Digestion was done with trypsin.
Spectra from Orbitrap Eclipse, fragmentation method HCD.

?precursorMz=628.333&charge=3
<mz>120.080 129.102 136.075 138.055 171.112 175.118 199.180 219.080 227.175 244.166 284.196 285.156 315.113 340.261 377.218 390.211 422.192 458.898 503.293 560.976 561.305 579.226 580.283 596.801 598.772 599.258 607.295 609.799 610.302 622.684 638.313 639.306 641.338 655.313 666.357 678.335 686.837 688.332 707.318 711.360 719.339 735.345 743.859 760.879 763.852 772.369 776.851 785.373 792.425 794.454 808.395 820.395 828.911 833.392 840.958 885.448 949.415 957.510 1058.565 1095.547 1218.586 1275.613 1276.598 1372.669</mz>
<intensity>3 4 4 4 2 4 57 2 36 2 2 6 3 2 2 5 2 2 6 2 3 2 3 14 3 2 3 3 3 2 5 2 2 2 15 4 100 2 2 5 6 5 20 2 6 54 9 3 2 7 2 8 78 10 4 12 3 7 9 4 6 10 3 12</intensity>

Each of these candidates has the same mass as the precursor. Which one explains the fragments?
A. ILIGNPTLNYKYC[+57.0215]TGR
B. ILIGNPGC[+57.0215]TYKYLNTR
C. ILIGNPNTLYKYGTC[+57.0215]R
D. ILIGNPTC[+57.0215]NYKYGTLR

Answer: B
b and y ions that find a matching peak: 11 for A, 19 for B, 11 for C and 11 for D.

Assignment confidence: confident
What each peak is:
| m/z | ion |
|---|---|
| 136.075 | immonium Y |
| 171.112 | internal IG |
| 175.118 | y1 |
| 199.180 | a2 |
| 227.175 | b2 |
| 284.196 | internal LIG |
| 285.156 | internal IGN |
| 315.113 | internal PGC[+57.0215] |
| 340.261 | b3 |
| 390.211 | y3 |
| 503.293 | y4 |
| 579.226 | internal PGC[+57.0215]TY |
| 609.799 | y9^2+ |
| 610.302 | y9^2+ isotope |
| 638.313 | y10^2+ |
| 666.357 | y5 |
| 686.837 | y11^2+ |
| 707.318 | internal PGC[+57.0215]TYK |
| 735.345 | y12-NH3^2+ |
| 743.859 | y12^2+ |
| 763.852 | y13-NH3^2+ |
| 772.369 | y13^2+ |
| 794.454 | y6 |
| 808.395 | b8-NH3 |
| 820.395 | y14-NH3^2+ |
| 828.911 | y14^2+ |
| 885.448 | y15^2+ |
| 957.510 | y7 |
| 1058.565 | y8 |
| 1218.586 | y9 |
| 1275.613 | y10 |
| 1372.669 | y11 |